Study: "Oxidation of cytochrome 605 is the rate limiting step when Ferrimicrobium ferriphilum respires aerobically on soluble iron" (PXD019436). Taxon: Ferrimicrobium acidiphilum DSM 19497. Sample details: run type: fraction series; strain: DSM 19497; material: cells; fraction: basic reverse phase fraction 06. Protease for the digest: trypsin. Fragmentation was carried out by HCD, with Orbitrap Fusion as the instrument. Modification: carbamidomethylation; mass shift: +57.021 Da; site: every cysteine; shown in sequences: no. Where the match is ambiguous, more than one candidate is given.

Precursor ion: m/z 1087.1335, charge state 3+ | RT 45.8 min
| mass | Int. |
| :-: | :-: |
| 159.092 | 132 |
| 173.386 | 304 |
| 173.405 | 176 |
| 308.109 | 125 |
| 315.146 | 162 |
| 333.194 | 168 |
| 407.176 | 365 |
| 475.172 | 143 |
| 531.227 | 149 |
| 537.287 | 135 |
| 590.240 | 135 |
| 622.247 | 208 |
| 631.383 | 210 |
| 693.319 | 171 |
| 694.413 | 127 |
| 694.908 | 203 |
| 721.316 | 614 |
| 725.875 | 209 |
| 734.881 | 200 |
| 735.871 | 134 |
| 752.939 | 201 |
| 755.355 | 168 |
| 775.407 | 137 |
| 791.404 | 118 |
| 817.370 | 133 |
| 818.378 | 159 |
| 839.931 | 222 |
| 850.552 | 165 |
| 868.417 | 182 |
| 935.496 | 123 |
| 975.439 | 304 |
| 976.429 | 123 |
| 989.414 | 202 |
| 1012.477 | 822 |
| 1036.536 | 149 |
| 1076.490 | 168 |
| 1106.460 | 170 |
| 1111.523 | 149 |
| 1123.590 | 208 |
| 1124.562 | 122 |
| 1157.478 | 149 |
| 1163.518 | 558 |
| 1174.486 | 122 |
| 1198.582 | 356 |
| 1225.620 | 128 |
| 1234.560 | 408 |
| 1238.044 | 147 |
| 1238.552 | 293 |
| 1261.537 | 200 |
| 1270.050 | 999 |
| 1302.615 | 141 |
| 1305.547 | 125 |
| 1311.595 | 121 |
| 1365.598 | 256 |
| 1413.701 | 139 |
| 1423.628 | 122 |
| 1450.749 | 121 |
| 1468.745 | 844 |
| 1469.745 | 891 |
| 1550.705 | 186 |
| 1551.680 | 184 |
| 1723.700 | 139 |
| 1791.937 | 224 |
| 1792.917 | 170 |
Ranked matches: {"WQCFVPCGAGFLNGN[+0.9840]GGAMASTGYM[+15.9949]AGFWK": "tentative, 50%", "WQCFVPCGAGFLN[+0.9840]GNGGAMASTGYM[+15.9949]AGFWK": "tentative, 40%"}
Protein match: Uncharacterized protein (FEAC_24950, A0A0D8FU75)
Protein positions: 194-223
Measured neutral mass: 3258.379 Da
Peak labels (top candidate): 333.194 (y2), 537.287 (y4), 755.355 (y6), 975.439 (y8), 1076.490 (y9), 1163.518 (y10), 1234.560 (y11), 1365.598 (y12), 1550.705 (y15), 1270.050 (y25++), 315.146 (b2), 475.172 (b3), 622.247 (b4), 721.316 (b5), 818.378 (b6), 1106.460 (b9), 1423.628 (b12), 1238.044 (y25-CH4SO++), 1261.537 (y25-NH3++), 693.319 (a5), 407.176 (int(CFV)), 590.240 (int(PCGAGF)), 159.092 (imm W), 1238.552 (y25-CH4SO++ iso1)